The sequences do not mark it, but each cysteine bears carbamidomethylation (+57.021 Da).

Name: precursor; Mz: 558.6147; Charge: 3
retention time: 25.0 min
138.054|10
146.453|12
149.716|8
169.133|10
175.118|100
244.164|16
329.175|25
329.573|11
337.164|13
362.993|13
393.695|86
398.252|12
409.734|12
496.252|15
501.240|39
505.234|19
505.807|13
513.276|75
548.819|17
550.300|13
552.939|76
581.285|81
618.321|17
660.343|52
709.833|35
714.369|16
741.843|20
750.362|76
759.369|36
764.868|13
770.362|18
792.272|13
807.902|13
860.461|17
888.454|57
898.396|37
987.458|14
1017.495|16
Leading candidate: RVAADFVEERPNDR - 99%
PTMs: none; Molecular formula: C70H112N24O24; Calculated monoisotopic mass: 1672.8281 Da; Precursor error: -3.5 ppm; Cleavages seen: 9 of 13; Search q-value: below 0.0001; Protein's organism: Flavobacterium johnsoniae; Measured neutral mass: 1672.822 Da
Peak identities:
175.118,y1
501.240,y4
329.175,y5(2+)
393.695,y6(2+)
581.285,y9(2+)
709.833,y12(2+)
759.369,y13(2+)
398.252,b4
513.276,b5
660.343,b6
888.454,b8
1017.495,b9
750.362,b13(2+)
898.396,y7-17
496.252,b5-17
741.843,b13-17(2+)
860.461,a8
552.939,p-17(3+)

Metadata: The material is from Flavobacterium johnsoniae UW101. Experimental condition: strain: UW101; extract: SDS-PAGE gel bands, trypsin digest. Enzymatic digestion was performed using trypsin. The mass spectrometer was Orbitrap Fusion Lumos.